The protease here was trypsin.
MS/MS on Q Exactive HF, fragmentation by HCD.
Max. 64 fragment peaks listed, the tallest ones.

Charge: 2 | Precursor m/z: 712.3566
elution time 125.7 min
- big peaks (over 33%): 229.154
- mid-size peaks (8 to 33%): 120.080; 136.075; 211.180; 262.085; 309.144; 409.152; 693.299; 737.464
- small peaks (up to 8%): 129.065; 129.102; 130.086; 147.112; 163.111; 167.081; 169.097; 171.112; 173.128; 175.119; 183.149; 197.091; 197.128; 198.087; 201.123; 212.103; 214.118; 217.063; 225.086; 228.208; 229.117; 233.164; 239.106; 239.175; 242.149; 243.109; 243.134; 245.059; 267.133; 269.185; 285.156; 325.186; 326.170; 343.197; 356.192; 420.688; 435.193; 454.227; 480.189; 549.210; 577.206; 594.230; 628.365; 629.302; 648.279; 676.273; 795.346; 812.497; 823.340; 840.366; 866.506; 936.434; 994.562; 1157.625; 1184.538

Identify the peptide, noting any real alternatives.
M[Oxidation]NFANVFIGANPL (prob. 99%)

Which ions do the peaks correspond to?
229.154 y2+; 343.197 y3+; 262.085 b2+; 409.152 b3+; 480.189 b4+; 594.230 b5+; 693.299 b6+; 840.366 b7+; 325.186 y3-H2O+; 326.170 y3-NH3+; 454.227 y5-NH3+; 198.087 b2-CH4SO+; 245.059 b2-NH3+; 577.206 b5-NH3+; 629.302 b6-CH4SO+; 676.273 b6-NH3+; 823.340 b7-NH3+; 129.065 int. GA; 171.112 int. IG; 212.103 int. NP; 214.118 int. NV; 242.149 int. IGA; 243.109 int. GAN; 285.156 int. ANV; 356.192 int. IGAN; 120.080 immonium F

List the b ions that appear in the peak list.
b2, b3, b4, b5, b6 and b7.